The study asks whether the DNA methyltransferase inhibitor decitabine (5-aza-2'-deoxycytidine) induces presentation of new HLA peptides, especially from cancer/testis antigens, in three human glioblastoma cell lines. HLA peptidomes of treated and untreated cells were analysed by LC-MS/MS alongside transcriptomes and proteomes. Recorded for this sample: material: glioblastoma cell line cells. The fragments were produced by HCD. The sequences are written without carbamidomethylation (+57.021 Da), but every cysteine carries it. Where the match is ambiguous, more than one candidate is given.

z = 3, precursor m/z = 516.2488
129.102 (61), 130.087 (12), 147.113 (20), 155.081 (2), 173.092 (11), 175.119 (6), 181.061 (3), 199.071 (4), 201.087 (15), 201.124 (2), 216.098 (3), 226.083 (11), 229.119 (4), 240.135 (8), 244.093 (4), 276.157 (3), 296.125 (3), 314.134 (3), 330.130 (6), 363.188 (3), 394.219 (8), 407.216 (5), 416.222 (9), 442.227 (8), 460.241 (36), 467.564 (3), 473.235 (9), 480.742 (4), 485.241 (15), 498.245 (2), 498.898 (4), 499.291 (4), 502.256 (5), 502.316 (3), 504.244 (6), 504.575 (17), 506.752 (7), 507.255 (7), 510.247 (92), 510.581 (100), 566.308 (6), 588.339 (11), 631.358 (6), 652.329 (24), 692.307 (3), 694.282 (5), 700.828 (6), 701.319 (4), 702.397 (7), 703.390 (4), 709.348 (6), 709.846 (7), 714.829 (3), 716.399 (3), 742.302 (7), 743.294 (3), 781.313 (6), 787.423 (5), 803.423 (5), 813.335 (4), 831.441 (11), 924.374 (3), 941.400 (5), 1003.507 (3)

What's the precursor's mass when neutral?
It comes to 1545.725 Da, via (m/z − 1.00728) × 3.

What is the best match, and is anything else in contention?
ENGDKSEAQKPSEK
Confidence in the match: 90%

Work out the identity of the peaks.
  129.102 y1-H2O+
  130.087 y1-NH3+
  147.113 y1+
  173.092 y3-H2O++
  201.087 internal EA
  216.098 a2+
  226.083 b2-H2O+
  244.093 b2+
  276.157 y2+
  296.125 internal PSE-H2O
  314.134 internal PSE
  363.188 y3+
  394.219 y7++
  442.227 y4-H2O+
  460.241 y4+
  473.235 y13+++
  502.256 y9++
  510.247 precursor-H2O+++
  510.581 precursor-NH3+++
  566.308 y10++
  588.339 y5+
  652.329 y12++
  692.307 b13-NH3++
  709.348 y13++
  709.846 y13++ isotope
  716.399 y6+
  742.302 b7-H2O+
  743.294 b7-NH3+
  787.423 y7+
  813.335 b8-H2O+
  941.400 b9-H2O+
  1003.507 y9+